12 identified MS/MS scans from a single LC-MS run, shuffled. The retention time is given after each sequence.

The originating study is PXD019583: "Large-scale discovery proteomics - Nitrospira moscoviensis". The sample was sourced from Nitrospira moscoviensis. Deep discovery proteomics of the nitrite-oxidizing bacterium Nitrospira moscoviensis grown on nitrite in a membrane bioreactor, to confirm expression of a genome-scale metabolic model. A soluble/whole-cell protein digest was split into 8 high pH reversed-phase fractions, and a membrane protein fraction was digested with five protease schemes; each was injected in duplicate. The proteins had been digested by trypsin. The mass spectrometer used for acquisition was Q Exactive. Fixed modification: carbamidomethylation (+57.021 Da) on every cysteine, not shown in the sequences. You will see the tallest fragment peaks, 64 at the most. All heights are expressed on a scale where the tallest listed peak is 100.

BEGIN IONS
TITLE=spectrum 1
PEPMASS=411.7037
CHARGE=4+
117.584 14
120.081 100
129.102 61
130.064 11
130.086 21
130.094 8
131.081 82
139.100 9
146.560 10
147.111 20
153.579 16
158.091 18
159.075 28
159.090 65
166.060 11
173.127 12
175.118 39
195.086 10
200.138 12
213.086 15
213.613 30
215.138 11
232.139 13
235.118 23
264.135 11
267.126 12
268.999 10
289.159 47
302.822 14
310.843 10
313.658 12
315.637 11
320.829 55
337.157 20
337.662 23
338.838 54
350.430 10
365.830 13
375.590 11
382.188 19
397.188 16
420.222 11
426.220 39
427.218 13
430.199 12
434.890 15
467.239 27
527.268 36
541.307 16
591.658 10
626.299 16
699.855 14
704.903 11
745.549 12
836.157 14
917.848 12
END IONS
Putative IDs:
  SASPGRWEVFTHGGR (99%)
Assigned peaks: 175.12 is y1 +R, 232.14 is y2 +G, 289.16 is y3 +G, 426.22 is y4 +H, 213.61 is y4 2+, 527.27 is y5 +T, 264.14 is y5 2+, 699.86 is y12 2+, 350.43 is y12 4+, 159.08 is b2 +SA, 158.09 is y1-NH3, 131.08 is a2, 195.09 is internal HG, 626.30 is internal PGRWE, 120.08 is Imm-F, 159.09 is Imm-W
Elution time: 38.0 minutes

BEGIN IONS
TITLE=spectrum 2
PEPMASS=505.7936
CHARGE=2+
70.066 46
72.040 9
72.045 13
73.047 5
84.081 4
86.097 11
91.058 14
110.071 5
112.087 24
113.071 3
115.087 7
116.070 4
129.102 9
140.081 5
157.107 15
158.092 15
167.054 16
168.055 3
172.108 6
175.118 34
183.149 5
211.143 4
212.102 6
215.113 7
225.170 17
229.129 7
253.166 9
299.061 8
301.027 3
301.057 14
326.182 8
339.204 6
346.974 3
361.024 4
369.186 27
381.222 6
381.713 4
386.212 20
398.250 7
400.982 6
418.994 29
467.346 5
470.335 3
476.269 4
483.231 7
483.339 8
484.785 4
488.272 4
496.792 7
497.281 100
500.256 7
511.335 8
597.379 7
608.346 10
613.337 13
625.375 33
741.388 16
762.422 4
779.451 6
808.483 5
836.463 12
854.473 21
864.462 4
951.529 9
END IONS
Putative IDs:
  RLQINPGGR (99%)
Assigned peaks: 175.12 is y1 +R, 386.21 is y4 +PGG, 500.26 is y5 +N, 613.34 is y6 +I, 741.39 is y7 +Q, 854.47 is y8 +L, 398.25 is b3 +RLQ, 511.34 is b4 +I, 625.38 is b5 +N, 779.45 is b7 +PG, 836.46 is b8 +G, 157.11 is y1-H2O, 158.09 is y1-NH3, 215.11 is y2-NH3, 369.19 is y4-NH3, 483.23 is y5-NH3, 253.17 is b2-NH3, 381.22 is b3-NH3, 608.35 is b5-NH3, 762.42 is b7-NH3, 381.71 is b7-NH3 2+, 483.34 is a4, 597.38 is a5, 496.79 is parent-H2O 2+, 497.28 is parent-NH3 2+, 212.10 is internal NP, 70.07 is Imm-P, 86.10 is Imm-L/I, 112.09 is Imm-R-NH3
Elution time: 15.9 minutes

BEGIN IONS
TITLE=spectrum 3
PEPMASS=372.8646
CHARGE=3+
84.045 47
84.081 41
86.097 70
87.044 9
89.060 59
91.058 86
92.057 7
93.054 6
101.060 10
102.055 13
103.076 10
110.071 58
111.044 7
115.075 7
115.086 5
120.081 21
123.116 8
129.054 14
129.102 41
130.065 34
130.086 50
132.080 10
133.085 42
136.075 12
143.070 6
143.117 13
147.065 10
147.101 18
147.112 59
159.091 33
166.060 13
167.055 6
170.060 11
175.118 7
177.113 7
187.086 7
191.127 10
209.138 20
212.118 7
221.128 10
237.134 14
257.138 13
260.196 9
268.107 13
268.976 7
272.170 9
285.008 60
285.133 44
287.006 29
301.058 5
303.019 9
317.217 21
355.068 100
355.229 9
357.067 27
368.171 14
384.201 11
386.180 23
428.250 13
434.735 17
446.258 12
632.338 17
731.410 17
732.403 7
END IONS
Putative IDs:
  TFHVWEGIK (99%)
Assigned peaks: 147.11 is y1 +K, 260.20 is y2 +I, 317.22 is y3 +G, 446.26 is y4 +E, 632.34 is y5 +W, 731.41 is y6 +V, 434.74 is y7 2+ +H, 386.18 is b3 +TFH, 129.10 is y1-H2O, 130.09 is y1-NH3, 428.25 is y4-H2O, 368.17 is b3-H2O, 221.13 is a2, 384.20 is internal FHV, 84.05 is Imm-E-H2O, 84.08 is Imm-K-NH3, 86.10 is Imm-L/I, 102.06 is Imm-E, 110.07 is Imm-H, 120.08 is Imm-F, 159.09 is Imm-W
Elution time: 47.3 minutes

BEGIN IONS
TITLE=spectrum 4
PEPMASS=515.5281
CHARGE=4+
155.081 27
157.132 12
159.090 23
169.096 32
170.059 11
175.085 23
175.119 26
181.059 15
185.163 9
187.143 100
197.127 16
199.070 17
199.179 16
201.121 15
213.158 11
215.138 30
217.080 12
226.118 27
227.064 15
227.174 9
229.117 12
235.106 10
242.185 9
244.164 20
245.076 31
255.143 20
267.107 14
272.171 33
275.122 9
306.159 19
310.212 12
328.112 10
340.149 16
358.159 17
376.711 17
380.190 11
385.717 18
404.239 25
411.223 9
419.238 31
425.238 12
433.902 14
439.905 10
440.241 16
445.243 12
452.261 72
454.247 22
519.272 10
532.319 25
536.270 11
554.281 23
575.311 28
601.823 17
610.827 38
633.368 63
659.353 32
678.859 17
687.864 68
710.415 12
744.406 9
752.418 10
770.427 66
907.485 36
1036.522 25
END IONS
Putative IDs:
  EDLLTLGPALEHHTLFPR (99%)
Assigned peaks: 175.12 is y1 +R, 272.17 is y2 +P, 419.24 is y3 +F, 532.32 is y4 +L, 633.37 is y5 +T, 770.43 is y6 +H, 385.72 is y6 2+, 907.49 is y7 +H, 454.25 is y7 2+, 1036.52 is y8 +E, 575.31 is y9 2+ +L, 610.83 is y10 2+ +A, 659.35 is y11 2+ +P, 439.91 is y11 3+, 687.86 is y12 2+ +G, 744.41 is y13 2+ +L, 245.08 is b2 +ED, 358.16 is b3 +L, 255.14 is y2-NH3, 752.42 is y6-H2O, 376.71 is y6-H2O 2+, 445.24 is y7-H2O 2+, 601.82 is y10-H2O 2+, 678.86 is y12-H2O 2+, 227.06 is b2-H2O, 340.15 is b3-H2O, 554.28 is b5-H2O, 217.08 is a2, 155.08 is internal GP, 169.10 is internal PA, 187.14 is internal LT-CO, 197.13 is internal LT-H2O, 199.18 is internal LL-CO, 201.12 is internal DL-CO, 215.14 is internal LT, 226.12 is internal GPA, 227.17 is internal LL, 229.12 is internal DL, 267.11 is internal EH, 275.12 is internal HH, 380.19 is internal LEH, 411.22 is internal PALE, 440.24 is y11 3+ 13C
Elution time: 80.4 minutes

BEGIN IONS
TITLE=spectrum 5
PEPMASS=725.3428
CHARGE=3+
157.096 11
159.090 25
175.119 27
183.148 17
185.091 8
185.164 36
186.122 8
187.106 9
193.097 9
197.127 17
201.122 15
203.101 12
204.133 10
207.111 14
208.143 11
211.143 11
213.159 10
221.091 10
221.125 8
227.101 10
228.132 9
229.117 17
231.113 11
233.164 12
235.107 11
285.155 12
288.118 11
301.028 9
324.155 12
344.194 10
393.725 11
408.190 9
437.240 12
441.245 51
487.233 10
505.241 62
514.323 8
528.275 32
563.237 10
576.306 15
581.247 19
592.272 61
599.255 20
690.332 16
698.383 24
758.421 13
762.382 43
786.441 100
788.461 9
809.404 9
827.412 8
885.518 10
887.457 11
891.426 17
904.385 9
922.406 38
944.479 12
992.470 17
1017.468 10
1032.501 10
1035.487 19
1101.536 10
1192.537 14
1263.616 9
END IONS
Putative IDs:
  WSHTSPPEIFTEGISPGM(ox)GK (99%)
Assigned peaks: 204.13 is y2 +GK, 408.19 is y4 +GM(ox), 505.24 is y5 +P, 592.27 is y6 +S, 762.38 is y8 +GI, 891.43 is y9 +E, 992.47 is y10 +T, 599.26 is b5, 922.41 is b8 +PPE, 1035.49 is b9 +I, 186.12 is y2-H2O, 187.11 is y2-NH3, 344.19 is y4-CH4SO, 441.25 is y5-CH4SO, 528.28 is y6-CH4SO, 698.38 is y8-CH4SO, 581.25 is b5-H2O, 904.39 is b8-H2O, 1017.47 is b9-H2O, 288.12 is internal TEG, 324.16 is internal PPE, 437.24 is internal PPEI, 159.09 is Imm-W
Elution time: 64.2 minutes

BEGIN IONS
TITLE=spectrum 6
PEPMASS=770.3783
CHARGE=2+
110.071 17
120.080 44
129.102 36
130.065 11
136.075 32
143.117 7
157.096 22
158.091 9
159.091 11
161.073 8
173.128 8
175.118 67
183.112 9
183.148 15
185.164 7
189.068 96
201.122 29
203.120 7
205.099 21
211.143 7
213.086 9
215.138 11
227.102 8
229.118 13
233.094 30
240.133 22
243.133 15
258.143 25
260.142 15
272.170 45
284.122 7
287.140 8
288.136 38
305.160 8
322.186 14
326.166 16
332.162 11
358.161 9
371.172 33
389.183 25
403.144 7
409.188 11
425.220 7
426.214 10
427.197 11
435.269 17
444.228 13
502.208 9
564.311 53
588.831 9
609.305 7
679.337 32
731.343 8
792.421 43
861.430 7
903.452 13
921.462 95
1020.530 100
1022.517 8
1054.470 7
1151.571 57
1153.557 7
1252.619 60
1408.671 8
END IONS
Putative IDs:
  MGVTMVELDELFR (99%)
Assigned peaks: 175.12 is y1 +R, 322.19 is y2 +F, 435.27 is y3 +L, 564.31 is y4 +E, 679.34 is y5 +D, 792.42 is y6 +L, 921.46 is y7 +E, 1020.53 is y8 +V, 1151.57 is y9 +M, 1252.62 is y10 +T, 189.07 is b2 +MG, 288.14 is b3 +V, 389.18 is b4 +T, 158.09 is y1-NH3, 305.16 is y2-NH3, 903.45 is y7-H2O, 371.17 is b4-H2O, 502.21 is b5-H2O, 161.07 is a2, 260.14 is a3, 129.10 is internal GV-CO, 157.10 is internal GV, 173.13 is internal VT-CO, 183.11 is internal VT-H2O, 201.12 is internal VT, 205.10 is internal TM-CO, 215.14 is internal EL-CO, 229.12 is internal VE, 233.09 is internal TM, 240.13 is internal GVT-H2O, 243.13 is internal EL, 258.14 is internal GVT, 332.16 is internal VTM, 358.16 is internal ELD, 120.08 is Imm-F
Elution time: 100.8 minutes

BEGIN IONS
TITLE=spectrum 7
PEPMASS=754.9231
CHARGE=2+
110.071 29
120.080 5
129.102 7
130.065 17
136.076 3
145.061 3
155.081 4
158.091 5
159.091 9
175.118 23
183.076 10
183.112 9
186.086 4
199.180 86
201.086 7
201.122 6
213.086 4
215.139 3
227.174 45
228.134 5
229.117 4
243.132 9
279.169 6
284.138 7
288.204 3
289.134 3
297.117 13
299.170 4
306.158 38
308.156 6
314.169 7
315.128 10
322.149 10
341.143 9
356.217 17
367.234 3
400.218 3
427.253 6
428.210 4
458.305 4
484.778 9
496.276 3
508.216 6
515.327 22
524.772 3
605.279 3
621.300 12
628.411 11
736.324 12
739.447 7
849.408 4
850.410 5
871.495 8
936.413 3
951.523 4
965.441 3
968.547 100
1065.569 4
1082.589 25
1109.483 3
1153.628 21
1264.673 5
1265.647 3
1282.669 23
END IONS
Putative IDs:
  LIEANPDQLGGLLR (99%)
Assigned peaks: 175.12 is y1 +R, 288.20 is y2 +L, 458.31 is y4 +GL, 515.33 is y5 +G, 628.41 is y6 +L, 871.50 is y8 +DQ, 968.55 is y9 +P, 484.78 is y9 2+, 1082.59 is y10 +N, 1153.63 is y11 +A, 1282.67 is y12 +E, 227.17 is b2 +LI, 356.22 is b3 +E, 427.25 is b4 +A, 158.09 is y1-NH3, 739.45 is y7-NH3, 951.52 is y9-NH3, 1065.57 is y10-NH3, 1265.65 is y12-NH3, 199.18 is a2, 183.08 is internal EA-H2O, 186.09 is internal AN, 201.09 is internal EA, 213.09 is internal PD, 215.14 is internal IE-CO, 228.13 is internal LGG, 243.13 is internal IE, 297.12 is internal EAN-H2O, 299.17 is internal QLG, 314.17 is internal IEA, 315.13 is internal EAN, 341.14 is internal PDQ, 428.21 is internal IEAN
Elution time: 76.2 minutes

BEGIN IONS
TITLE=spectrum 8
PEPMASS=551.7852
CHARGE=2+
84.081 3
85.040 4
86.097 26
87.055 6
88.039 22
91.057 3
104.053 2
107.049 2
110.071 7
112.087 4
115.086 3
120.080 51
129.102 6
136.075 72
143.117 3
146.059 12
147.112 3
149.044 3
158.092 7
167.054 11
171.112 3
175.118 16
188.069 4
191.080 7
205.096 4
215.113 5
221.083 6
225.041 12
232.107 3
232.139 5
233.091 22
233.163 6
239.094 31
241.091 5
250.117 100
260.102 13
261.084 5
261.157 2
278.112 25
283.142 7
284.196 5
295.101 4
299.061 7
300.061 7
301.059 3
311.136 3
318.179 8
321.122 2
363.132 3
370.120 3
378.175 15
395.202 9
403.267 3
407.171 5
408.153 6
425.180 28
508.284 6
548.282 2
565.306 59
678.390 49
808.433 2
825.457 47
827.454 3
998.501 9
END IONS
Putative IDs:
  NYFLGLYGR (99%)
Assigned peaks: 175.12 is y1 +R, 232.14 is y2 +G, 395.20 is y3 +Y, 508.28 is y4 +L, 565.31 is y5 +G, 678.39 is y6 +L, 825.46 is y7 +F, 278.11 is b2 +NY, 425.18 is b3 +F, 158.09 is y1-NH3, 215.11 is y2-NH3, 378.18 is y3-NH3, 548.28 is y5-NH3, 808.43 is y7-NH3, 260.10 is b2-H2O, 261.08 is b2-NH3, 407.17 is b3-H2O, 408.15 is b3-NH3, 87.06 is a1, 250.12 is a2, 143.12 is internal LG-CO, 171.11 is internal LG, 233.16 is internal FL-CO, 261.16 is internal FL, 283.14 is internal YF-CO, 284.20 is internal LGL, 311.14 is internal YF, 318.18 is internal FLG, 86.10 is Imm-L/I, 112.09 is Imm-R-NH3, 120.08 is Imm-F, 136.08 is Imm-Y
Elution time: 69.7 minutes

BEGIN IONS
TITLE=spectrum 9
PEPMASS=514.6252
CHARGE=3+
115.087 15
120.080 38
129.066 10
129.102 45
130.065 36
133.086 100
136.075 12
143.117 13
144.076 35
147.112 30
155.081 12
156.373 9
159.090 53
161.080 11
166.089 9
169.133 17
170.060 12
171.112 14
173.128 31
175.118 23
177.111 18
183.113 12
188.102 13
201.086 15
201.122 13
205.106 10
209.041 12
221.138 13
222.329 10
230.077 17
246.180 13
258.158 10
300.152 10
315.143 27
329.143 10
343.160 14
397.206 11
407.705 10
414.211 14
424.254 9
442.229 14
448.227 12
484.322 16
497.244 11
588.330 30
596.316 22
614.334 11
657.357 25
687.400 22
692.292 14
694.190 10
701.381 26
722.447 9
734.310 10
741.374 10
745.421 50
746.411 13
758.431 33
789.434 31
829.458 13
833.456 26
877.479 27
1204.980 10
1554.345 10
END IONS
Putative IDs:
  AGWVVTVAAVDNLVK (99%)
Assigned peaks: 147.11 is y1 +K, 246.18 is y2 +V, 588.33 is y5 +DNL, 687.40 is y6 +V, 758.43 is y7 +A, 129.07 is b2 +AG, 315.14 is b3 +W, 414.21 is b4 +V, 129.10 is y1-H2O, 596.32 is b6-H2O, 329.14 is internal VDN, 343.16 is internal DNL, 442.23 is internal VDNL, 159.09 is Imm-W
Elution time: 91.0 minutes

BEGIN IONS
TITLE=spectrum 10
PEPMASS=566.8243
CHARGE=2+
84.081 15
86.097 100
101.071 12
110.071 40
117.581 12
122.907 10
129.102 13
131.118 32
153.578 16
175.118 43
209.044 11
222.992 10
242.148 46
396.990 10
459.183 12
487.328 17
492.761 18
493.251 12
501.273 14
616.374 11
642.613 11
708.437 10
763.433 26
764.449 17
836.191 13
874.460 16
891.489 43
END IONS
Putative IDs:
  LQQFEALKR (99%)
Assigned peaks: 175.12 is y1 +R, 487.33 is y4 +ALK, 616.37 is y5 +E, 763.43 is y6 +F, 891.49 is y7 +Q, 242.15 is b2 +LQ, 874.46 is y7-NH3, 501.27 is y8-H2O 2+, 84.08 is Imm-K-NH3, 86.10 is Imm-L/I, 101.07 is Imm-Q
Elution time: 29.5 minutes

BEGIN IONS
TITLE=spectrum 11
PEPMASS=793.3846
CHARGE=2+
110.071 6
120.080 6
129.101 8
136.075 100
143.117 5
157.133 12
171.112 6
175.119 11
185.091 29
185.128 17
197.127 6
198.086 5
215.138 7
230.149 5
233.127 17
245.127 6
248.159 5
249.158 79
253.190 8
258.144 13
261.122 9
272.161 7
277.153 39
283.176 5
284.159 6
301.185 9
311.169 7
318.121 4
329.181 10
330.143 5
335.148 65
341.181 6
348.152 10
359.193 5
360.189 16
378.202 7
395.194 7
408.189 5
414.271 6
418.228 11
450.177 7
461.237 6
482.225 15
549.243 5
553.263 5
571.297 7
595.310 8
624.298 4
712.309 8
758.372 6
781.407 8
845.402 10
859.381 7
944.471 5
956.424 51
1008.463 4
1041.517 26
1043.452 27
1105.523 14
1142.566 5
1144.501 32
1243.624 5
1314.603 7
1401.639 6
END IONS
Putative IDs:
  LASGLTSPFYVDCR (99%)
Assigned peaks: 175.12 is y1 +R, 335.15 is y2 +C, 450.18 is y3 +D, 549.24 is y4 +V, 712.31 is y5 +Y, 859.38 is y6 +F, 956.42 is y7 +P, 1043.45 is y8 +S, 1144.50 is y9 +T, 1314.60 is y11 +GL, 1401.64 is y12 +S, 185.13 is b2 +LA, 272.16 is b3 +S, 329.18 is b4 +G, 318.12 is y2-NH3, 311.17 is b4-H2O, 157.13 is a2, 301.19 is a4, 143.12 is internal GL-CO, 171.11 is internal GL, 185.09 is internal SP, 197.13 is internal LT-H2O, 215.14 is internal LT, 245.13 is internal PF, 258.14 is internal SGL, 359.19 is internal SGLT, 408.19 is internal PFY, 120.08 is Imm-F, 136.08 is Imm-Y
Probably mixed in: YLTTPYSYLSM(ox)TK (2+), giving 248.16 is y2, 277.15 is b2, 378.20 is b3, 395.19 is y3, 482.23 is y4, 595.31 is y5, 758.37 is y6, 845.40 is y7, 1008.46 is y8, 1105.52 is y9
Elution time: 67.4 minutes

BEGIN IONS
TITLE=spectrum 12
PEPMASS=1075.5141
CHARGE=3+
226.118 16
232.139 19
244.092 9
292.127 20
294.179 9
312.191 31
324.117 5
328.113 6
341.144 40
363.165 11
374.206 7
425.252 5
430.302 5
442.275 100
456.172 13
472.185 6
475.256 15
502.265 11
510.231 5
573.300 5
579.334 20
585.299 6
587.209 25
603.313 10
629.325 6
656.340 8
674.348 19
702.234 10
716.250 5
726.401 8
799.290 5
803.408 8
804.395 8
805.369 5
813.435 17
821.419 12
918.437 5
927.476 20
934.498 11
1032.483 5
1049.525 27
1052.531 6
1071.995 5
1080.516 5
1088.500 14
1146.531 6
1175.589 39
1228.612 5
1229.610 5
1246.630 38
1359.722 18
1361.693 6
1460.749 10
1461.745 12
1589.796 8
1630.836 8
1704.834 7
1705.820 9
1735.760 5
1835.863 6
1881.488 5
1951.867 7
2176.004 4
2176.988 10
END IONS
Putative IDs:
  TPIYQAFIDPQDMDETLATFNSFHPIGR (99%)
Assigned peaks: 232.14 is y2 +GR, 442.28 is y4 +PI, 579.33 is y5 +H, 726.40 is y6 +F, 813.44 is y7 +S, 927.48 is y8 +N, 1175.59 is y10 +TF, 1246.63 is y11 +A, 1359.72 is y12 +L, 1460.75 is y13 +T, 1589.80 is y14 +E, 1704.83 is y15 +D, 1835.86 is y16 +M, 918.44 is y16 2+, 2176.00 is y19 +PQD, 1088.50 is y19 2+, 312.19 is b3 +TPI, 475.26 is b4 +Y, 603.31 is b5 +Q, 674.35 is b6 +A, 821.42 is b7 +F, 934.50 is b8 +I, 1049.53 is b9 +D, 425.25 is y4-NH3, 1228.61 is y11-H2O, 1229.61 is y11-NH3, 294.18 is b3-H2O, 585.30 is b5-H2O, 656.34 is b6-H2O, 803.41 is b7-H2O, 804.40 is b7-NH3, 226.12 is internal PQ, 244.09 is internal QD, 292.13 is internal YQ, 341.14 is internal DPQ, 363.17 is internal YQA, 374.21 is internal PIY, 456.17 is internal DPQD, 472.19 is internal PQDM, 502.27 is internal PIYQ, 510.23 is internal YQAF, 573.30 is internal PIYQA, 587.21 is internal PQDMD, 716.25 is internal PQDMDE, 1461.75 is y13 13C
Elution time: 103.2 minutes